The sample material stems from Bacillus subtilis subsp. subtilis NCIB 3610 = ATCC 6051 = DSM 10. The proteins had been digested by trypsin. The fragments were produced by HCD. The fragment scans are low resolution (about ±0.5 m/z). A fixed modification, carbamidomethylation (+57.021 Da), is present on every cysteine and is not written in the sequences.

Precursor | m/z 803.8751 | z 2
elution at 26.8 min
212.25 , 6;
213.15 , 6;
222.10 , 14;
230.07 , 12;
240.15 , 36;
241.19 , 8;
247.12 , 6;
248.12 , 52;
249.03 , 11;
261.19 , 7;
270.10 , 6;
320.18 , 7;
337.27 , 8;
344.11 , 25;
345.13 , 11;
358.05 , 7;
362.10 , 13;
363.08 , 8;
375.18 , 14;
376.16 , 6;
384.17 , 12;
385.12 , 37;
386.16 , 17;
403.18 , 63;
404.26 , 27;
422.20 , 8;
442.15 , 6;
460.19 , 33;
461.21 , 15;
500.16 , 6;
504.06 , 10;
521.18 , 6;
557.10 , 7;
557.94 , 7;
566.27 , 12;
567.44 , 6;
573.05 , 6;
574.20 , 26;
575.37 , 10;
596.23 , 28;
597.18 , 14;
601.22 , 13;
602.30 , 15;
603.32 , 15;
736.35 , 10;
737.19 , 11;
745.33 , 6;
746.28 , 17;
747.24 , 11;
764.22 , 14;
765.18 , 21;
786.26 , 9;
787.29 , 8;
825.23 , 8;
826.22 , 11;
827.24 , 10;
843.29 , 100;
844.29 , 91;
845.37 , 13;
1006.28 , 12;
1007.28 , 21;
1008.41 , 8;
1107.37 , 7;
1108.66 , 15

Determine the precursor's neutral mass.
1605.736 Da, i.e. (m/z − 1.00728) × 2.

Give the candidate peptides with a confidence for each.
(pyro)-QKYPTYPGDNPDTK - secure, 99%

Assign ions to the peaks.
248.12: y(2)
460.19: y(4)
574.20: y(5)
843.29: y(8)
1006.28: y(9)
1107.37: y(10)
240.15: b(2)
403.18: b(3)
500.16: b(4)
601.22: b(5)
764.22: b(6)
230.07: y(2)-H2O
442.15: y(4)-H2O
222.10: b(2)-H2O
385.12: b(3)-H2O
375.18: a(3)
736.35: a(6)
422.20: y(8)(2+) or b(7)-H2O(2+)
746.28: y(7) or b(6)-H2O
575.37: y(5) iso1

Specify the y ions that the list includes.
y2, y4, y5, y8, y9 and y10.